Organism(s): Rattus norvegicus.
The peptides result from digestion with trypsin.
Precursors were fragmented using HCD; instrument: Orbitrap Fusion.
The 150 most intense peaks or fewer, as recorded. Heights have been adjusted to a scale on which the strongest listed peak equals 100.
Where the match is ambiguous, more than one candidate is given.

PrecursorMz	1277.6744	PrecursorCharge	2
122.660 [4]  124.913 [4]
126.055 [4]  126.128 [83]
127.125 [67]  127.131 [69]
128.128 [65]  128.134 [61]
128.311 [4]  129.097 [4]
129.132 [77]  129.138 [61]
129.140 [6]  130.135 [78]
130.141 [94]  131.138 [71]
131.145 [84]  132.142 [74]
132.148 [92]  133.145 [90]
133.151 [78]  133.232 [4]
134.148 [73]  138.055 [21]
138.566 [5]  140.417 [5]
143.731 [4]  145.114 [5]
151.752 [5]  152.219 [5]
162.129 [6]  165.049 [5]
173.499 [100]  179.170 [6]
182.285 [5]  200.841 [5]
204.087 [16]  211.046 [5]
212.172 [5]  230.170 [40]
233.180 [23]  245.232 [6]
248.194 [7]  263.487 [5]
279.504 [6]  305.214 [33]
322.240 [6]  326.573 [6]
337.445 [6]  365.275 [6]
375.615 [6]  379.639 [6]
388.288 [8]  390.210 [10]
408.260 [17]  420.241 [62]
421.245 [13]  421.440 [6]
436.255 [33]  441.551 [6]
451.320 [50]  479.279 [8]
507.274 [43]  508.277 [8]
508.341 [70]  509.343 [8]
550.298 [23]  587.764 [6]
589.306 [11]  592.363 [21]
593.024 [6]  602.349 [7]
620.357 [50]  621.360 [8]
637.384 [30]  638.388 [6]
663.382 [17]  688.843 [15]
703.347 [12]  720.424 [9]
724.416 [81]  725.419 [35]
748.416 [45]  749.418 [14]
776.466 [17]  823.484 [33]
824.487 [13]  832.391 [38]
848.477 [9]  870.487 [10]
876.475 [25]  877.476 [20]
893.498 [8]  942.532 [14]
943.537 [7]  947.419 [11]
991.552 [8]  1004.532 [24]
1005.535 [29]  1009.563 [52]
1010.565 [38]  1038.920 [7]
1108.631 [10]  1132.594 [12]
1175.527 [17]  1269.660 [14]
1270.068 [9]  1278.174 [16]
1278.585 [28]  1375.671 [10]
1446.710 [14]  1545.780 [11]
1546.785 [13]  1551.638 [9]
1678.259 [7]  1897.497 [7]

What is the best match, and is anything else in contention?
1) [TMTpro]-DSIQQQQNEAVWVSEGK[TMTpro] (prob. 99%)

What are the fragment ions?
451.320: y1, 508.341: y2, 637.384: y3, 724.416: y4, 823.484: y5, 1009.563: y6, 1108.631: y7, 420.241: b1, 507.274: b2, 620.357: b3, 748.416: b4, 876.475: b5, 1004.532: b6, 1132.594: b7, 1375.671: b9, 1446.710: b10, 1545.780: b11, 991.552: y6-H2O, 602.349: b3-H2O, 479.279: a2, 592.363: a3, 720.424: a4, 848.477: a5, 305.214: whole tag, 126.128: reporter, 127.125: reporter, 127.131: reporter, 128.128: reporter, 128.134: reporter, 129.132: reporter, 129.138: reporter, 129.140: reporter, 130.135: reporter, 130.141: reporter, 131.138: reporter, 131.145: reporter, 132.142: reporter, 132.148: reporter, 133.145: reporter, 133.151: reporter, 134.148: reporter, 421.245: b1 isotope, 508.277: b2 isotope, 509.343: y2 isotope, 621.360: b3 isotope, 638.388: y3 isotope, 725.419: y4 isotope, 749.418: b4 isotope, 824.487: y5 isotope, 877.476: b5 isotope, 1005.535: b6 isotope, 1010.565: y6 isotope, 1546.785: b11 isotope